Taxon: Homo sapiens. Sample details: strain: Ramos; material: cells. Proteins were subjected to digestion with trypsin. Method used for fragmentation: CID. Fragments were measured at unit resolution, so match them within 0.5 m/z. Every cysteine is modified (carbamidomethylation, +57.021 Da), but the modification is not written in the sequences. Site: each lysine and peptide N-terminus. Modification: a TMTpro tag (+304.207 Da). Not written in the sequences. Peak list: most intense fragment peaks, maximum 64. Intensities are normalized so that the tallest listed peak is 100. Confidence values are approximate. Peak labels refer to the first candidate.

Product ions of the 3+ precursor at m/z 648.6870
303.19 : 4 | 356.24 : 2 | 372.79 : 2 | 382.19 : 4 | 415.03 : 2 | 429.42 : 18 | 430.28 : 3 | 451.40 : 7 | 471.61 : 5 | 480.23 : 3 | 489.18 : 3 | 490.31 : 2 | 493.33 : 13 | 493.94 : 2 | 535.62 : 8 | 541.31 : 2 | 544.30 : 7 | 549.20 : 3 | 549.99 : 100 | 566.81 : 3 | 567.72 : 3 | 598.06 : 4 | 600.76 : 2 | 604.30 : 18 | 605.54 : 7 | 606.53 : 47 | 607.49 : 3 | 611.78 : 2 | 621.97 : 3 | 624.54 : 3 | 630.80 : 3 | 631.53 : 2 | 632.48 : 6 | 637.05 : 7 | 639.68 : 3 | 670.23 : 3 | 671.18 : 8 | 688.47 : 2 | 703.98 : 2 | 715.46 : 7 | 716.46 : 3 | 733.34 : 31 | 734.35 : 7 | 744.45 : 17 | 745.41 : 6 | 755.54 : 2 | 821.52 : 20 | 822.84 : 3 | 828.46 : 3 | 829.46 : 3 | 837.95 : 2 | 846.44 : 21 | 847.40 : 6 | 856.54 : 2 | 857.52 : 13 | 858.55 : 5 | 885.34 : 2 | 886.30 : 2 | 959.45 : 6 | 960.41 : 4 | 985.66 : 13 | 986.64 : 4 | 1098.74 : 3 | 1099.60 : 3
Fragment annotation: {"y2": 303.19, "y4": 489.18, "y5": 604.30, "y6": 733.34, "y7": 846.44, "y8": 959.45, "y8++": 480.23, "y9++": 544.30, "b3": 744.45, "b4": 857.52, "b4++": 429.42, "b5": 985.66, "b5++": 493.33, "b6": 1098.74, "b6++": 549.99, "b7++": 606.53, "b11++": 821.52, "y3-H2O": 356.24, "y7-H2O": 828.46, "y6 13C": 734.35, "b3 13C": 745.41, "y7 13C": 847.40, "b4 13C": 858.55, "y8 13C": 960.41, "b5 13C": 986.64, "b6 13C": 1099.60}
Best candidate: YYLIQLLEDDAQR
Probability: 0.99
Alternatives: none in contention
Calculated monoisotopic mass: 1943.0325 Da
Backbone bonds with an ion: 8 of 12
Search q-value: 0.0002
Protein match: Poly [ADP-ribose] polymerase 2 (PARP2, Q9UGN5)
Protein positions: 131-143
Protein's organism: Homo sapiens
Measured neutral mass: 1943.039 Da